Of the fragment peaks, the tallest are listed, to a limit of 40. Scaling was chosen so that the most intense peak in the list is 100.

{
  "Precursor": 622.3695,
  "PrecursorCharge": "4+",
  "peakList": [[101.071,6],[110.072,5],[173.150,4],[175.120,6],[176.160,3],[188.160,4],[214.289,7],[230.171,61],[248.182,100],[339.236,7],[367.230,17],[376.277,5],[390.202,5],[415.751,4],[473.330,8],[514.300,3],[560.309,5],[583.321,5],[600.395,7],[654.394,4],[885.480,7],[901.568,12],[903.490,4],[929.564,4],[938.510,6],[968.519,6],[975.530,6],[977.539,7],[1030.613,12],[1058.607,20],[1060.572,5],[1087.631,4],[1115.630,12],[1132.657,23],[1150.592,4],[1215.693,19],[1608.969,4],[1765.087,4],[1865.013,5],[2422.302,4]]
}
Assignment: [+42.0106]-SLK[+229.1629]LQASNVTNK[+229.1629]NDPK[+229.1629], 60%
Neutral mass: 2485.449 Da
Interpreted peaks:
- 376.277: y1 +K[+229.1629]
- 473.330: y2 +P
- 600.395: b3 +[+42.0106]-SLK[+229.1629]
- 101.071: immonium Q
- 230.171: whole tag

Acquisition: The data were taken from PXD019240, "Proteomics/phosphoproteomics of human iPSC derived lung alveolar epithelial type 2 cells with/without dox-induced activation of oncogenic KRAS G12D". The biological material was derived from Homo sapiens. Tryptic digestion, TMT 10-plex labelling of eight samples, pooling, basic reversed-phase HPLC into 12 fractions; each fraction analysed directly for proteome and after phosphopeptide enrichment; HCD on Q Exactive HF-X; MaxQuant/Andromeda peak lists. Experimental condition: strain: iPSC line with NKX2-1 GFP and SFTPC tdTomato reporters; material: iPSC-derived alveolar epithelial type 2 cells; genotype: doxycycline-inducible KRAS G12D in AAVS1; extract: whole proteome; tmt mix: doxycycline vs vehicle. Proteins were proteolysed with trypsin. MS used: Q Exactive HF-X. Charge deconvolution was applied to those fragments whose charge was readable.